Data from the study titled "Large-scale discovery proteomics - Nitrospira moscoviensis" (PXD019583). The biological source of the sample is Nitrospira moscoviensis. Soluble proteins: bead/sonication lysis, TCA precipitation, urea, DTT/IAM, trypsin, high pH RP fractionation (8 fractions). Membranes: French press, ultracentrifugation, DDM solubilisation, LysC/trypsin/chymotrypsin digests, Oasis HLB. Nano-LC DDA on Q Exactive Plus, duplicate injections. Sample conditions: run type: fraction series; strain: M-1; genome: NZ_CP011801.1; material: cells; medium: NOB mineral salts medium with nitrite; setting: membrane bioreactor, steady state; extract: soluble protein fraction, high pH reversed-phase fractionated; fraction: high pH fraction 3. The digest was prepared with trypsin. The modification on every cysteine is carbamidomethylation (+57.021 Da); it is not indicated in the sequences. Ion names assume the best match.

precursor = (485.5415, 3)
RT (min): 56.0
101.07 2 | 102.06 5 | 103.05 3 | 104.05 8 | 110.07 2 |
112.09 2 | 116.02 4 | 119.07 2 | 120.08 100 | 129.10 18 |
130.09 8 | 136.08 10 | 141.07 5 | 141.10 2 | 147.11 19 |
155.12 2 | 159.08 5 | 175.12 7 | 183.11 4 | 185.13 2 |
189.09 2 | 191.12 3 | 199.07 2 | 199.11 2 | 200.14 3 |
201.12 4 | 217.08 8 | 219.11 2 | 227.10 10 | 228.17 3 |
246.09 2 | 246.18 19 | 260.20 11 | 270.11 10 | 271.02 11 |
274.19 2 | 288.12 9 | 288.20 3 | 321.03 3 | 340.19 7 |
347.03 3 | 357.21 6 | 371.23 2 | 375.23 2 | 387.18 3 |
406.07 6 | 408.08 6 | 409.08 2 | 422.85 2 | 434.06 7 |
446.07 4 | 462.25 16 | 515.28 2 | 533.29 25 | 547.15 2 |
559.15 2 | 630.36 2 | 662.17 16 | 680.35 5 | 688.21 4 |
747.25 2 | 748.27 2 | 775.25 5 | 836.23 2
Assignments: 147.11: y(1), 246.18: y(2), 375.23: y(3), 462.25: y(4), 533.29: y(5), 680.35: y(6), 434.06: b(3), 547.15: b(4), 662.17: b(5), 775.25: b(6), 129.10: y(1)-H2O, 130.09: y(1)-NH3, 228.17: y(2)-H2O, 357.21: y(3)-H2O, 515.28: y(5)-H2O, 406.07: a(3), 141.07: int. AS-H2O, 159.08: int. AS, 189.09: int. SE-CO, 191.12: int. FA-CO, 199.07: int. SE-H2O, 217.08: int. SE, 219.11: int. FA, 270.11: int. ASE-H2O, 288.12: int. ASE, 387.18: int. ASEV, 101.07: imm Q, 102.06: imm E, 110.07: imm H, 120.08: imm F
Match: DQHLDLFASEVK, carrying an iron(III) ion in place of three protons (+52.911 Da) at an undetermined site
Confidence: 0.90
Could also be: none close
Protein's organism: Nitrospira moscoviensis
Neutral mass: 1453.603 Da